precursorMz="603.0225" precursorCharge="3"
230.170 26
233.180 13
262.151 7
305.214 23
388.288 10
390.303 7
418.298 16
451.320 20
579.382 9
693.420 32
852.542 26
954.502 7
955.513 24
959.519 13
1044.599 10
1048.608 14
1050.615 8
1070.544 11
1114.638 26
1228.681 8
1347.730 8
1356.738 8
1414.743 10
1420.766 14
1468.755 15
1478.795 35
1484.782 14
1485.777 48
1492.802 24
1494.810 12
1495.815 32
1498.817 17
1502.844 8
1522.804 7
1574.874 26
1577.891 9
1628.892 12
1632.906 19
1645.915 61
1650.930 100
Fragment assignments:
451.32	y1
579.38	y2
693.42	y3
955.51	y5
1070.54	y6
852.54	b2
1114.64	b4
1228.68	b5
1356.74	b6
305.21	tag ion
ID: (+304.21)-K(+304.21)DFDNQK(+304.21)
Match confidence: secure, 99%
Elemental formula: C62[13C]21H134N14[15N]6O23 | Explained intensity: 24% | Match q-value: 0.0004 | Protein match: Nebulin-related-anchoring protein (NRAP, A0A9F2R2M4) | Location: 515-521 | Species: Python bivittatus | Observed mass: 1806.046 Da

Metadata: Sample origin: Python bivittatus. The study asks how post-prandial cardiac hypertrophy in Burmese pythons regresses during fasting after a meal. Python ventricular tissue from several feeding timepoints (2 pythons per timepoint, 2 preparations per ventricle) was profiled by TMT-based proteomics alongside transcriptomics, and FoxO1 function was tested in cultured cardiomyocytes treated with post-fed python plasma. The sample: material: heart ventricle tissue; mixed: pooled feeding timepoints (TMT multiplex). Protease: trypsin. Instrument for these spectra: Q Exactive HF-X. Multiply charged fragments may be listed at their singly charged m/z, since the data were charge-deconvoluted.